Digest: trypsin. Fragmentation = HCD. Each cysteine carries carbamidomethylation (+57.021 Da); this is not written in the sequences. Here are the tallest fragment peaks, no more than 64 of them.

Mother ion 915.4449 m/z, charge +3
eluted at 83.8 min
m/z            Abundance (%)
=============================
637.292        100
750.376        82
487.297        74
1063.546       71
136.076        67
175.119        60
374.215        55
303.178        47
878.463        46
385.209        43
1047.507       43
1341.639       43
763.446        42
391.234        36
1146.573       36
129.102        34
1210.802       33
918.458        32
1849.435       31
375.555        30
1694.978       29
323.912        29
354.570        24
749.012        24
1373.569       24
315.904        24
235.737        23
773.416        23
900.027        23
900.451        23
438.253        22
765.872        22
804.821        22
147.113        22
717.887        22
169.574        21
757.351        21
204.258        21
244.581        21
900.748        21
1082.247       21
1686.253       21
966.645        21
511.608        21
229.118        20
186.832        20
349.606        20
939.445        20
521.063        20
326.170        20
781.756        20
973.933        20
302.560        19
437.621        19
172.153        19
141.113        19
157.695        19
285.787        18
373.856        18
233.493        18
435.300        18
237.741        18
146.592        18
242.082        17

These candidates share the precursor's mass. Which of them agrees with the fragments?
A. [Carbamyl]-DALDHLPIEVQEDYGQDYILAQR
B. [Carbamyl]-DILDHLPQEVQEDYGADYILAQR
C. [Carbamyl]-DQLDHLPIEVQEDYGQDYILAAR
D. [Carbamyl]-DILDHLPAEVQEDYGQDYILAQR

Answer: D
Matched fragment ions of the b and y series: 11 for A, 9 for B, 1 for C and 14 for D.

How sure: near certain
Matched peaks:
| m/z | ion |
|---|---|
| 136.076 | Y immonium |
| 175.119 | y1+ |
| 229.118 | internal-LD |
| 303.178 | y2+ |
| 374.215 | y3+ |
| 385.209 | b3+ |
| 487.297 | y4+ |
| 637.292 | b5+ |
| 750.376 | b6+ |
| 763.446 | y6+ |
| 878.463 | y7+ |
| 900.451 | b8-H2O+ |
| 918.458 | b8+ |
| 1047.507 | b9+ |
| 1063.546 | y9+ |
| 1146.573 | b10+ |
| 1341.639 | y11+ |